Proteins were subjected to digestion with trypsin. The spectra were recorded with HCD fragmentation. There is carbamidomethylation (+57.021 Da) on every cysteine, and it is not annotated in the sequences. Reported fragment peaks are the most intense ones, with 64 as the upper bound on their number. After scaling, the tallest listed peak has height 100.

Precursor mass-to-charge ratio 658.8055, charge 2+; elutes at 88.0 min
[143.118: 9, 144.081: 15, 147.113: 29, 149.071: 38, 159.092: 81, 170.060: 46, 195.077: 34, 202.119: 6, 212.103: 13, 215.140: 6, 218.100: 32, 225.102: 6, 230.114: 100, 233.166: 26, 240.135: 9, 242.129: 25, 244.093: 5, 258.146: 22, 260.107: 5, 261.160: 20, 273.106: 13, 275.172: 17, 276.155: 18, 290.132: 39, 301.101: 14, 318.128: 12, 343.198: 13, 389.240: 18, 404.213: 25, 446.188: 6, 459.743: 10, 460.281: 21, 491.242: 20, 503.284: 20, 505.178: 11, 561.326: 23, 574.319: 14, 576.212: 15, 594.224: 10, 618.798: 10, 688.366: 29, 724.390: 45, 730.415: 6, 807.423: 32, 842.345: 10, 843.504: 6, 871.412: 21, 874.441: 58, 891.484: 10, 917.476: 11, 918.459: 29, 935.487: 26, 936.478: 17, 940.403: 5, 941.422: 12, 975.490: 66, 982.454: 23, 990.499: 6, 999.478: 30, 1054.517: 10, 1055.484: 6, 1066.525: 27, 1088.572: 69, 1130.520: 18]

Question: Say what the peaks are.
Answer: 147.113 = y(1)+ | 159.092 = Imm-W | 258.146 = y(2)-H2O+ | 276.155 = y(2)+ | 290.132 = a(2)+ | 318.128 = b(2)+ | 389.240 = y(3)+ | 446.188 = b(3)+ | 460.281 = y(4)+ | 491.242 = y(8)-H2O++ | 561.326 = y(5)+ | 724.390 = y(6)+ | 807.423 = y(7)-CH4SO+ | 871.412 = y(7)+ | 935.487 = y(8)-CH4SO+ | 982.454 = y(8)-NH3+ | 999.478 = y(8)+ | 1066.525 = y(9)-CH4SO+ | 1130.520 = y(9)+

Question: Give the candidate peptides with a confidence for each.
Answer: WMQM(ox)YTALEK
Confidence: very strong

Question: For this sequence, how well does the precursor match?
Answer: Theoretical m/z 658.8043; mass error +1.8 ppm.

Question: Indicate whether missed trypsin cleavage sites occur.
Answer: No site was missed.